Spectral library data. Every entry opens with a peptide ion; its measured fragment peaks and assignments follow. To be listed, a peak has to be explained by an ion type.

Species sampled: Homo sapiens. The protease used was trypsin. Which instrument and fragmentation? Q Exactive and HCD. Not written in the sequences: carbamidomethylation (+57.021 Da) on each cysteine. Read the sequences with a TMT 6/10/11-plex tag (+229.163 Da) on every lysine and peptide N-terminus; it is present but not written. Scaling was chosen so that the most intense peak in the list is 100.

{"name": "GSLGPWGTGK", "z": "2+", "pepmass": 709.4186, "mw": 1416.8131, "peak_mz": [230.169,287.191,346.229,374.223,376.275,433.296,459.313,487.308,534.343,544.329,591.366,700.405,777.447,874.498,931.519], "I": [100,5,7,15,22,14,10,12,5,17,14,5,5,11,12], "label": ["intact tag","b1","a2","b2","y1","y2","a3","b3","y3","b4","y4","prec-H2O++","y5","y6","y7"]}
Conf.: highly likely, 90%

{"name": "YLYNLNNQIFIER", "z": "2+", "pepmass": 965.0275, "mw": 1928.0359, "peak_mz": [101.071,102.055,112.087,120.081,136.076,175.119,230.169,304.161,365.238,393.233,478.323,506.317,669.381,783.423,896.505,956.509,1033.540,1124.588,1252.645,1260.658,1261.665,1423.734,1536.814], "I": [8,6,7,27,17,37,100,7,19,39,9,25,11,18,7,6,6,7,6,6,6,13,11], "label": ["Imm-Q","Imm-E","Imm-R-NH3","Imm-F","Imm-Y","y1","intact tag","y2","a1","b1","a2","b2","b3","b4","b5","prec-NH3++","y8","b7","b8","y10","y10 M+1","y11","y12"]}
Conf.: almost certain, 99%

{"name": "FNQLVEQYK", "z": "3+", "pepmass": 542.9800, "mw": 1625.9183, "peak_mz": [101.071,102.055,120.081,136.075,201.123,229.118,230.169,376.275,377.238,491.281,539.338,591.344,602.312,619.339,650.369,667.396,704.428,732.422,778.428,796.438,831.491,895.506,960.533], "I": [14,9,3,20,3,4,24,49,15,30,44,24,2,100,13,14,13,42,8,21,8,5,3], "label": ["Imm-Q","Imm-E","Imm-F","Imm-Y","internal-VE-CO","internal-VE","intact tag","y1","b1","b2","y2","a3","b3-NH3","b3","y3-NH3","y3","a4","b4","y4-H2O","y4","b5","y5","b6"]}
Conf.: almost certain, 99%

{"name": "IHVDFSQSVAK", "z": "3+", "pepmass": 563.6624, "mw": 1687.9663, "peak_mz": [101.071,110.071,120.081,198.087,216.097,230.169,235.107,240.660,290.194,315.258,343.253,347.707,376.275,421.241,447.312,452.317,455.752,464.757,480.312,546.380,579.380,633.412,694.407,744.446,761.469,813.477,841.475,910.497], "I": [15,28,35,7,6,51,10,19,7,10,28,100,45,12,87,7,14,11,63,28,14,38,42,7,6,6,8,8], "label": ["Imm-Q","Imm-H","Imm-F","internal-SQ-H2O","internal-SQ","intact tag","internal-FS","b2++","b3++","a1","b1","b4++","y1","b5++","y2","a2","b6-H2O++","b6++","b2","y3","b3","y4","b4","y5-NH3","y5","a5","b5","b6-H2O"]}
Conf.: almost certain, 99%

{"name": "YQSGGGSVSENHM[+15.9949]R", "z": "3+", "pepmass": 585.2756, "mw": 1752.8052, "peak_mz": [101.071,102.055,110.071,117.066,145.060,175.119,230.169,258.155,322.154,365.239,393.233,395.214,493.293,509.257,521.291,573.254,580.329,608.324,638.298,665.344,722.365,725.331,779.386,789.327,824.403,838.423,848.410,866.419], "I": [9,6,24,4,10,31,30,15,5,8,35,10,5,37,37,5,6,20,24,25,25,100,54,23,20,34,30,50], "label": ["Imm-Q","Imm-E","Imm-H","internal-SG-CO","internal-SG","y1","intact tag","y2-CH4SO","y2","a1","b1","y3-CH4SO","a2","y4-CH4SO","b2","y4","a3","b3","y5-CH4SO","b4","b5","y6-CH4SO","b6","y6","y7-CH4SO","a7","b7-H2O","b7"]}
Conf.: almost certain, 99%